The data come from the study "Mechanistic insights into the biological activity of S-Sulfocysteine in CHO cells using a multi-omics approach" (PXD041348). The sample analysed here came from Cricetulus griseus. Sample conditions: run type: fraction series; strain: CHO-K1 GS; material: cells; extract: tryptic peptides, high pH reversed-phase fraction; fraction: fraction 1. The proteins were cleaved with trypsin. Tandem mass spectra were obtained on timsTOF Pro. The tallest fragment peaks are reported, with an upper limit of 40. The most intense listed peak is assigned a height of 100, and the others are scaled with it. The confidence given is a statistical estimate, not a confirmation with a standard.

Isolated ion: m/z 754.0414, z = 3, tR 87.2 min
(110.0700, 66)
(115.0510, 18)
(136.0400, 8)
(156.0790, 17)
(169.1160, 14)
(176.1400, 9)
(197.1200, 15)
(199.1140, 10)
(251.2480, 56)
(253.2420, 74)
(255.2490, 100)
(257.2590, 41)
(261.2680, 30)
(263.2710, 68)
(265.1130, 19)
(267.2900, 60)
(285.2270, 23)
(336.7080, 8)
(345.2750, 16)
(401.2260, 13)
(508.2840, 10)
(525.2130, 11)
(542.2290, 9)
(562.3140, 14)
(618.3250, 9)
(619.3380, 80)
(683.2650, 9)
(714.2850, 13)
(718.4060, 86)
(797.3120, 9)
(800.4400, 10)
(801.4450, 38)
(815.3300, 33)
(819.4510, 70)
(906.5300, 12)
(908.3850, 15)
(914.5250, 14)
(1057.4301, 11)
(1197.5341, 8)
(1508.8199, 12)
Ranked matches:
- (+304.21)-AADGVTLTGINQTGDHSGQN (90%)
Modified residues: a TMTpro tag on the N-terminus; Theoretical neutral mass: 2259.1052 Da; Share of listed intensity explained: 41%; Bond coverage: 8 of 19; Observed mass: 2259.102 Da; Peptide ends: one end was not made by the enzyme
Matched peaks: y5 542.2290 | y7 714.2850 | y8 815.3300 | y10 1057.4301 | b3 562.3140 | b4 619.3380 | b5 718.4060 | b6 819.4510 | y1-H2O 115.0510 | y5-NH3 525.2130 | y8-H2O 797.3120 | b6-H2O 801.4450 | b7-H2O 914.5250 | Imm-H 110.0700